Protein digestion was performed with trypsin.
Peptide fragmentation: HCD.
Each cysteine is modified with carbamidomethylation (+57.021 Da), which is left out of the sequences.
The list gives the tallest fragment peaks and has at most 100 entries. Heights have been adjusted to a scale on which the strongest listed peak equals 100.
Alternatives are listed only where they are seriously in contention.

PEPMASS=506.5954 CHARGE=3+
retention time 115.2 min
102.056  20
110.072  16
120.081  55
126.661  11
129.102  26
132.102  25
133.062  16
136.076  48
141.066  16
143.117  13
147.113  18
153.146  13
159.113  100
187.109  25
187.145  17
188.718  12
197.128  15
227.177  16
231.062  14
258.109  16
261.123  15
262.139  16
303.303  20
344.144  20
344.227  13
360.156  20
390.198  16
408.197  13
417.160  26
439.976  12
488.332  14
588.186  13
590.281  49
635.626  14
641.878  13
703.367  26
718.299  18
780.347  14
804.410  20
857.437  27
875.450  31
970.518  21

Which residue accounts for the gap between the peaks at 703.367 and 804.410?
A gap of 101.043 fits threonine (T), residue mass 101.048.

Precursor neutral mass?
From (m/z − 1.00728) × 3 we get 1516.764 Da.

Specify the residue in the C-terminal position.
It is lysine (K).

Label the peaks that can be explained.
147.113 is y1, 390.198 is y3, 590.281 is y5, 703.367 is y6, 804.410 is y7, 875.450 is y8, 187.109 is b2, 417.160 is b4, 129.102 is y1-H2O, 857.437 is y8-H2O, 970.518 is y9-H2O, 159.113 is a2, 344.144 is internal DDI, 102.056 is immonium E

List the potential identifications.
- SVDDIIATLAENEK | almost certain, 99%